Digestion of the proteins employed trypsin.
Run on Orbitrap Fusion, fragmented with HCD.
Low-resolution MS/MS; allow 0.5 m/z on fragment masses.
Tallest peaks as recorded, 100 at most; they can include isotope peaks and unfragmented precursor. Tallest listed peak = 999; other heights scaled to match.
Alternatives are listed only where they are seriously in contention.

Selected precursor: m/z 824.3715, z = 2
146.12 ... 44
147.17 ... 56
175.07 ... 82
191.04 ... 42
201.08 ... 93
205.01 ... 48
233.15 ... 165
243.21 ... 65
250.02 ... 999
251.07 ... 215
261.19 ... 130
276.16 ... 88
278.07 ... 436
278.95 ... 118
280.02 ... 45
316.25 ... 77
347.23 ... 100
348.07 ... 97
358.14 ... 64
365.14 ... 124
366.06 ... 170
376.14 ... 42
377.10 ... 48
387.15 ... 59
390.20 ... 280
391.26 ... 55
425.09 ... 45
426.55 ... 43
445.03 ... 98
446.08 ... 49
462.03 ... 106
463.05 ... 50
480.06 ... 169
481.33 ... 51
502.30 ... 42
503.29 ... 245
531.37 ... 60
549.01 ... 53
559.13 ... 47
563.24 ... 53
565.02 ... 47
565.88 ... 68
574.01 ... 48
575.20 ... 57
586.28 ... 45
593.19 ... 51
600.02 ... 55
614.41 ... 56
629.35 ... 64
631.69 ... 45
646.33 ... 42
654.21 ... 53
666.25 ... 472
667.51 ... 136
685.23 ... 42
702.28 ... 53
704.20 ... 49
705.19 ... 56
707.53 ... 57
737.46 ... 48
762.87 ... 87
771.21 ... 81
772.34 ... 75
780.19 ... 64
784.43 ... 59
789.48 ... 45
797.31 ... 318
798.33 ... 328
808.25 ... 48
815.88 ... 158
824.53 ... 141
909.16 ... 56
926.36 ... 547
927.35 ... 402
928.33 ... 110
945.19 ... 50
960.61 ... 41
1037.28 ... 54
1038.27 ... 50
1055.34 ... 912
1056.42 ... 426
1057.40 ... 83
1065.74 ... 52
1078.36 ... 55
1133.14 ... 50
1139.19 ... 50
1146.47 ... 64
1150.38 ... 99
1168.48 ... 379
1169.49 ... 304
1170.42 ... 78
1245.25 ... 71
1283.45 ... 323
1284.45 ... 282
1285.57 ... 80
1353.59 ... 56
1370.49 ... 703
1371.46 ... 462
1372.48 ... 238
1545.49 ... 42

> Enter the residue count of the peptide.
Residue count: 13.

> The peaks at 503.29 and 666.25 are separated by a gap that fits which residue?
Difference 162.96, in line with tyrosine (Y) (residue mass 163.06).

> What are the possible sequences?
{"NYSDLEEMYINTR": 0.99}

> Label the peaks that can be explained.
175.07 -> y1 | 250.02 -> a2 | 276.16 -> y2 | 278.07 -> b2 | 365.14 -> b3 | 390.20 -> y3 | 391.26 -> y3 13C | 462.03 -> b4-H2O | 480.06 -> b4 | 503.29 -> y4 | 575.20 -> b5-H2O | 593.19 -> b5 | 666.25 -> y5 | 704.20 -> b6-H2O | 705.19 -> b6-NH3 | 797.31 -> y6 | 926.36 -> y7 | 927.35 -> y7 13C | 1055.34 -> y8 | 1056.42 -> y8 13C | 1150.38 -> y9-H2O | 1168.48 -> y9 | 1169.49 -> y9 13C | 1283.45 -> y10 | 1284.45 -> y10 13C | 1353.59 -> y11-NH3 | 1370.49 -> y11 | 1371.46 -> y11 13C

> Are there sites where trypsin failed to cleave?
None present.

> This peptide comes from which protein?
Glutamyl-tRNA(Gln) amidotransferase subunit A (gatA, D6GSC2), residues 334 to 346.

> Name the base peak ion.
It is a2 at m/z 250.02: the first 2 residues (NY), charge 1+, minus CO.

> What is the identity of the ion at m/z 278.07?
m/z 278.07 corresponds to b2, i.e. the first 2 residues (NY), charge 1+.